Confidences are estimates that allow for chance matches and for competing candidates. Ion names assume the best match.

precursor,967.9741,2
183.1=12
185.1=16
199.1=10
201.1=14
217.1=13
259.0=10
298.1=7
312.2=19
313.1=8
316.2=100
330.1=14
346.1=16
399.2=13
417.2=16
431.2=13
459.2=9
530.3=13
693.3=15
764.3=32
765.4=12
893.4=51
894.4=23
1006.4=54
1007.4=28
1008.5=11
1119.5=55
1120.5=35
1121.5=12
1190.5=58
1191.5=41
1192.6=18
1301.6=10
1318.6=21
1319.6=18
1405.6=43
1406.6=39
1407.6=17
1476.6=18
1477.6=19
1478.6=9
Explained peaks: 183.1 b2-H2O | 185.1 y1 | 201.1 b2 | 298.1 y2-H2O | 312.2 b3-H2O | 316.2 y2 | 330.1 b3 | 431.2 y3 | 459.2 b4 | 530.3 y4 or b5 | 693.3 y5 | 764.3 y6 | 765.4 y6 isotope | 893.4 y7 | 894.4 y7 isotope | 1006.4 y8 | 1007.4 y8 isotope | 1119.5 y9 | 1120.5 y9 isotope | 1190.5 y10 | 1191.5 y10 isotope | 1301.6 y11-NH3 | 1318.6 y11 | 1319.6 y11 isotope | 1405.6 y12 | 1406.6 y12 isotope | 1476.6 y13 | 1477.6 y13 isotope
Likeliest peptide: LSEEASQALIEAYVDMR[Label:13C(6)15N(4)], probability 0.99
Theoretical neutral mass: 1933.9331 Da; Error: +0.3 ppm; Share of listed intensity explained: 84%; Protein: DNA replication licensing factor MCM4 (MCM4, P33991); Residues: 702-718

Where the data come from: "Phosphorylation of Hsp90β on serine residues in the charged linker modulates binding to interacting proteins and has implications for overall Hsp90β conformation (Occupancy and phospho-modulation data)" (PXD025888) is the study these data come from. Sample source (organism): Homo sapiens. Instrument used: Orbitrap Fusion. Fragment masses are of low resolution, good to about 0.5 m/z.